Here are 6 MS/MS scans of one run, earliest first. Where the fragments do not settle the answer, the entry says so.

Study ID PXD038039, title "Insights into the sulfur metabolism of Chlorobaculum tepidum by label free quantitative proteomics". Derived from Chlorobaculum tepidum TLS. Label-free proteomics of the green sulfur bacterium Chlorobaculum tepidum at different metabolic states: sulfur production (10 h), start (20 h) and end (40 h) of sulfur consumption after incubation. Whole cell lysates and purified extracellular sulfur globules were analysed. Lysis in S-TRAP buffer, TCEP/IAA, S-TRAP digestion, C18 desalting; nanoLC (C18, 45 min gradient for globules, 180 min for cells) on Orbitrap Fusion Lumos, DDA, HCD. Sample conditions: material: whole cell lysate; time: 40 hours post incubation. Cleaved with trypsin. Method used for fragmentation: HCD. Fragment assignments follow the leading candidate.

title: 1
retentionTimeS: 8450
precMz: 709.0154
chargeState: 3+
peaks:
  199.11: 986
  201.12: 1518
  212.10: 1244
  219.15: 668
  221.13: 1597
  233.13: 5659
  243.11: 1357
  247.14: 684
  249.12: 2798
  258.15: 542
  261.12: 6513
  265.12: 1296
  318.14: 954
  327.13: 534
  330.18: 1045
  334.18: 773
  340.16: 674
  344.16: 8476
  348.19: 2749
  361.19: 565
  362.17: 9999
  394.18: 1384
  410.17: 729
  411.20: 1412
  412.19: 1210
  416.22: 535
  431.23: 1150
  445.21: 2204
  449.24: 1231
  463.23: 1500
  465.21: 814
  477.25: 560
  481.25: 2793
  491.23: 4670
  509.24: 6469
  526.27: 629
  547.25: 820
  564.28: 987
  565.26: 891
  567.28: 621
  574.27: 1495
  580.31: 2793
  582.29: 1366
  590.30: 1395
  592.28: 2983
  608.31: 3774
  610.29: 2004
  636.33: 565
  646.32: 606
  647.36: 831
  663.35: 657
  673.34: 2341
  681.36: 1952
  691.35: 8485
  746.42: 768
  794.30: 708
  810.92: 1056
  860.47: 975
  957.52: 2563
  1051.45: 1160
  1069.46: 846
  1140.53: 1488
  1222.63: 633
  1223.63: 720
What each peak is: none made
First choice: unidentified

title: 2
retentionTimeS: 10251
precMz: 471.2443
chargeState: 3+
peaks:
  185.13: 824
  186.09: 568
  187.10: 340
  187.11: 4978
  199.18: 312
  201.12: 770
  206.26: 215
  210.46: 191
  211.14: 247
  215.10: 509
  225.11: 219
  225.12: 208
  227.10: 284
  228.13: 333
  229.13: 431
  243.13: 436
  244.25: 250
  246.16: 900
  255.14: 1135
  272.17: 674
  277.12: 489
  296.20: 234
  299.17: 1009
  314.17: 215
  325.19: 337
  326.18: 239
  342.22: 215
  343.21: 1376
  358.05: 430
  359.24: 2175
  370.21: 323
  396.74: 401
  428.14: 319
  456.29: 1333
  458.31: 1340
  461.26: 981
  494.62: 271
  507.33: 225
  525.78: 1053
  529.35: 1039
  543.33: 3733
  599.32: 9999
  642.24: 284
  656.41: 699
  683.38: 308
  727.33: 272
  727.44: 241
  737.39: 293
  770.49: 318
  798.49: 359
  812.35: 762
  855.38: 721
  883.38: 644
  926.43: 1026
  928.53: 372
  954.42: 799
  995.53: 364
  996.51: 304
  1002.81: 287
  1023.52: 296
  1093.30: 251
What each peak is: 246.16 [y2] | 359.24 [y3] | 458.31 [y4] | 529.35 [y5] | 770.49 [y8] | 461.26 [y9(2+)] | 525.78 [y10(2+)] | 599.32 [y11(2+)] | 215.10 [b2] | 642.24 [b5] | 812.35 [b7] | 883.38 [b8] | 954.42 [b9] | 229.13 [y2-17] | 342.22 [y3-17] | 187.11 [a2] | 855.38 [a8] | 926.43 [a9] | 185.13 [int(LA)] | 277.12 [int(FE)] | 299.17 [int(GAAV)] | 428.14 [int(FEE(+21.98))]
First choice: DVFEELGAAVLAR, carrying a sodium ion in place of a proton (+21.982 Da) at an undetermined site
Chance of being right: 0.90
Taxon: Chlorobaculum tepidum

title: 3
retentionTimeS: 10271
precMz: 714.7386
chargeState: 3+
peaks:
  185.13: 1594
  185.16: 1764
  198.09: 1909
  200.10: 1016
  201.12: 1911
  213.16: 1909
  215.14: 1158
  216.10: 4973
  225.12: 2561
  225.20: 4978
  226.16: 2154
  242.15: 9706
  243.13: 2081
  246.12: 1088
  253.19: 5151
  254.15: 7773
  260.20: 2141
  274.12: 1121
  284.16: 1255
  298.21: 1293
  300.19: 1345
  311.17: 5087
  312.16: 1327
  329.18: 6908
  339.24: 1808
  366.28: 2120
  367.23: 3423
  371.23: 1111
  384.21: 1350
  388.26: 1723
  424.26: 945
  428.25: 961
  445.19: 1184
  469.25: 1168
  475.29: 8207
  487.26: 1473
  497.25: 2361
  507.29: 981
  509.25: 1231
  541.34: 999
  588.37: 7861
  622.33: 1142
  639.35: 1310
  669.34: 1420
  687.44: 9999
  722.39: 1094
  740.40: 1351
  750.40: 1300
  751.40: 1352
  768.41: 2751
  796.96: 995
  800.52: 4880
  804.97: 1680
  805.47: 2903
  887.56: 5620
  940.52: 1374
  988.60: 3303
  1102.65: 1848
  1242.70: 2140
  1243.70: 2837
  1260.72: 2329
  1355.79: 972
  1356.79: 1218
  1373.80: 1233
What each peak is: 260.20 [y2] | 388.26 [y3] | 475.29 [y4] | 588.37 [y5] | 687.44 [y6] | 800.52 [y7] | 887.56 [y8] | 988.60 [y9] | 1102.65 [y10] | 1260.72 [y12] | 1373.80 [y13] | 242.15 [b2] | 329.18 [b3] | 669.34 [b6] | 768.41 [b7] | 371.23 [y3-17] | 1242.70 [y12-18] | 1355.79 [y13-18] | 804.97 [y16-18(2+)] | 225.12 [b2-17] | 311.17 [b3-18] | 312.16 [b3-17] | 497.25 [b4-18] | 750.40 [b7-18] | 185.16 [int(VL-28)] | 198.09 [int(QS-18)] | 201.12 [int(SI)] | 213.16 [int(VL)] | 216.10 [int(QS)] | 246.12 [int(SW-28)] | 254.15 [int(PGV)] | 274.12 [int(SW)] | 300.19 [int(SIV)] | 367.23 [int(PGVL)] | 424.26 [int(PGVLG)] | 428.25 [int(VLSQ)] | 751.40 [b7-18 M+1] | 805.47 [y16-18(2+) M+1] | 1243.70 [y12-18 M+1] | 1356.79 [y13-18 M+1]
First choice: IQSWPGVLGTNTSIVLSQLK at M+1
Chance of being right: 0.99
Chemical formula: C97H161N25O29; Backbone bonds with an ion: 14 of 19; Taxon: Chlorobaculum tepidum; Residues the ladder does not order: I1-Q2, W4-G6, G9-T10, L19-K20

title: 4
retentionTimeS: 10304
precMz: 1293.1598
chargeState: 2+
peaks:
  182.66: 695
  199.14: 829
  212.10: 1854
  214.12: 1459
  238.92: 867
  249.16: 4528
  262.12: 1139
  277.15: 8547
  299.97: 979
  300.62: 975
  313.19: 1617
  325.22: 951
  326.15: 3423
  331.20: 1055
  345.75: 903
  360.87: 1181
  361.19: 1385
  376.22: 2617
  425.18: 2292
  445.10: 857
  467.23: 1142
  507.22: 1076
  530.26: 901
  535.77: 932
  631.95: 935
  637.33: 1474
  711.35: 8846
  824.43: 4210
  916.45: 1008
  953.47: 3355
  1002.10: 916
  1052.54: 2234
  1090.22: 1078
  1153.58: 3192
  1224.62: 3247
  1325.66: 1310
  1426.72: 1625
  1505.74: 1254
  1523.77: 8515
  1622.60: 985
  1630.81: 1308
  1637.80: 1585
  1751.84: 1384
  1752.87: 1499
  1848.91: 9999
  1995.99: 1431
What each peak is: 467.23 [y3] | 711.35 [y5] | 824.43 [y6] | 953.47 [y7] | 1052.54 [y8] | 1153.58 [y9] | 1224.62 [y10] | 1325.66 [y11] | 1426.72 [y12] | 1523.77 [y13] | 1637.80 [y14] | 1751.84 [y15] | 1848.91 [y16] | 1995.99 [y17] | 277.15 [b2] | 376.22 [b3] | 916.45 [y16-17(2+)] | 249.16 [a2] | 199.14 [int(VV)] | 212.10 [int(PN)] | 214.12 [int(VN)] | 262.12 [int(NF)] | 313.19 [int(VVN)] | 326.15 [int(PNN)] | 361.19 [int(VNF)]
First choice: YLVVNFPNNPTTATVELPFYER at M+1
Chance of being right: 0.98
Chemical formula: C121H178N28O35; Backbone bonds with an ion: 16 of 21; Taxon: Chlorobaculum tepidum; Residues the ladder does not order: Y1-L2, V4-N5, P18-F19, Y20-R22

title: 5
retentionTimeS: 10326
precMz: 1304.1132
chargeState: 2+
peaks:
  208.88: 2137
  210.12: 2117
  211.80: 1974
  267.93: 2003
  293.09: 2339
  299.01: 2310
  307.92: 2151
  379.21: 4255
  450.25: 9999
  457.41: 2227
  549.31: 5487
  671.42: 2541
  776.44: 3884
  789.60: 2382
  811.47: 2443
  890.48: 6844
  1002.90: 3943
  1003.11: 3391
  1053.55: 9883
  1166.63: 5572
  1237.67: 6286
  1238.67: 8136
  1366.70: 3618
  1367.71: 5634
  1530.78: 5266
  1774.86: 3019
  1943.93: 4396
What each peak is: 379.21 [y3] | 450.25 [y4] | 549.31 [y5] | 776.44 [y7] | 890.48 [y8] | 1053.55 [y9] | 1166.63 [y10] | 1237.67 [y11] | 1366.70 [y12] | 1238.67 [y11 M+1] | 1367.71 [y12 M+1]
First choice: VNGESISM(+15.99)NEYEALYNNIVAGFR at M+1
Chance of being right: 0.80
Next best: VN(+0.98)GESISM(+15.99)NEYEALYNNIVAGFR, probability 0.10
A deamidated peptide is hard to tell from a heavier isotope of the unmodified one.
Taxon: Chlorobaculum tepidum

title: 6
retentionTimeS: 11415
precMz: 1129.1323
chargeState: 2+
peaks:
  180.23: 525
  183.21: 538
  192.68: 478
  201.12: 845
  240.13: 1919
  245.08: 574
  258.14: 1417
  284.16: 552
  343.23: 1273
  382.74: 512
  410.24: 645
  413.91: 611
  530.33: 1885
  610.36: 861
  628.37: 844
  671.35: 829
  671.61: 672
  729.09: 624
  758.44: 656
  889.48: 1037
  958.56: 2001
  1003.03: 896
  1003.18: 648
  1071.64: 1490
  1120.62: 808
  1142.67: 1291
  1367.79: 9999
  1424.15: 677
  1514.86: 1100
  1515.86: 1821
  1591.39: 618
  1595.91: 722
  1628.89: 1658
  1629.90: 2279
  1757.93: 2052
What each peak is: 530.33 [y4] | 758.44 [y6] | 958.56 [y8] | 1071.64 [y9] | 1142.67 [y10] | 1367.79 [y12] | 1514.86 [y13] | 1628.89 [y14] | 1757.93 [y15] | 201.12 [b2] | 258.14 [b3] | 628.37 [b6] | 889.48 [b8] | 240.13 [b3-18] | 610.36 [b6-18] | 245.08 [int(DE)] | 410.24 [int(PQAI)] | 1515.86 [y13 M+1] | 1629.90 [y14 M+1]
First choice: LSGLKENFPQAISLLDELLR at M+1
Chance of being right: 0.99
Chemical formula: C102H170N26O31; Backbone bonds with an ion: 11 of 19; Taxon: Chlorobaculum tepidum; Residues the ladder does not order: L1-S2, L4-K5, P9-Q10, S13-L14, L15-D16, E17-R20